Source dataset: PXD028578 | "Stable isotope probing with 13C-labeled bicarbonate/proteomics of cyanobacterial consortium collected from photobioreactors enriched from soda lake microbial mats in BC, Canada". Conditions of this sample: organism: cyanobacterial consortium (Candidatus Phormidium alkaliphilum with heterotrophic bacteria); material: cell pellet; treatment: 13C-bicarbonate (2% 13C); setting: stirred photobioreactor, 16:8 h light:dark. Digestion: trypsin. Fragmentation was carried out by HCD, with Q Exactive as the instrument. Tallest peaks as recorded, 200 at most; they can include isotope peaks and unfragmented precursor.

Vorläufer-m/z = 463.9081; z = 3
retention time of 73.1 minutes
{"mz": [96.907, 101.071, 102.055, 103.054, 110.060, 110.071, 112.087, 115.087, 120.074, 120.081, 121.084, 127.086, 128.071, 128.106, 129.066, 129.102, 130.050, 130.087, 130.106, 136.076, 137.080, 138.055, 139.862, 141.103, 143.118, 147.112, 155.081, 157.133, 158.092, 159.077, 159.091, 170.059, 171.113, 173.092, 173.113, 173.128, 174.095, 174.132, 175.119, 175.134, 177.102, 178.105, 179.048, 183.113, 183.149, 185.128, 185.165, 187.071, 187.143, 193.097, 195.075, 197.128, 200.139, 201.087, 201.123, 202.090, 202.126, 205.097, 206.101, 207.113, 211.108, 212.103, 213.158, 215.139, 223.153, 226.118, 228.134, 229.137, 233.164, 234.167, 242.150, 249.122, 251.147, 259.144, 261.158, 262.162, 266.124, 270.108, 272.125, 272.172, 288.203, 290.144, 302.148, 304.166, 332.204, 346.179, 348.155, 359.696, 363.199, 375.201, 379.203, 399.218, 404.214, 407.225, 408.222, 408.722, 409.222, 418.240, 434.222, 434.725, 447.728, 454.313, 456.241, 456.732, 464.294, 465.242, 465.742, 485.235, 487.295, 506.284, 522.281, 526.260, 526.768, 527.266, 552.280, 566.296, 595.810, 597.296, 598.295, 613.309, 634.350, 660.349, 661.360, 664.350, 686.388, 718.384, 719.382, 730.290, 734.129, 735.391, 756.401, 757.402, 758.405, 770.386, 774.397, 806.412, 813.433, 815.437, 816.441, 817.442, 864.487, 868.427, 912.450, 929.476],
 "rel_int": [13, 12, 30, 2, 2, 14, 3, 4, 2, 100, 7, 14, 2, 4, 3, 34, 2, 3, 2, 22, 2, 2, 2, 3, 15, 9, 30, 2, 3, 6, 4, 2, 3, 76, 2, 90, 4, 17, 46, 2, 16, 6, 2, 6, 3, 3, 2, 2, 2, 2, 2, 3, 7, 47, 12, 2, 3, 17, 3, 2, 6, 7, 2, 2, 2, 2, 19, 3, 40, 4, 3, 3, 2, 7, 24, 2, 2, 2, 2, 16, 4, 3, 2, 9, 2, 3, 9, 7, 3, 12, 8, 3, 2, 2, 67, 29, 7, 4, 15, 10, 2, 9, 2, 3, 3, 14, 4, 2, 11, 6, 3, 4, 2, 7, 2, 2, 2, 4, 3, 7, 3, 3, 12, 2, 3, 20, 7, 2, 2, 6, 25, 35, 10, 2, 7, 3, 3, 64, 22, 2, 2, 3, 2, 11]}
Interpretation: AEFLNPGGSVKDR [99%]
Molecular formula: C60H96N18O20
Monoisotopic mass: 1388.7048 Da
Precursor error: -1.7 ppm
Intensity explained: 43%
Observed mass: 1388.702 Da
Order taken from the database: A1-E2, G8-V10
Fragment ions: y1 +R (175.119), y2 +D (290.144), y3 +K (418.240), y6 +GSV (661.360), y7 +G (718.384), y7(2+) (359.696), y8 +P (815.437), y8(2+) (408.222), y9 +N (929.476), b2 +AE (201.087), b3 +F (348.155), y1-17 (158.092), y8-18(2+) (399.218), y9-17 (912.450), y9-18(2+) (456.241), y9-17(2+) (456.732), a2 (173.092), internal PGG (212.103), internal FLN (375.201), E immonium (102.055), R-17 immonium (112.087), F immonium (120.081), F immonium iso1 (121.084), a2 iso1 (174.095), b2 iso1 (202.090), y8(2+) iso1 (408.722), y8(2+) iso2 (409.222), y7 iso1 (719.382), y8 iso1 (816.441), y8 iso2 (817.442)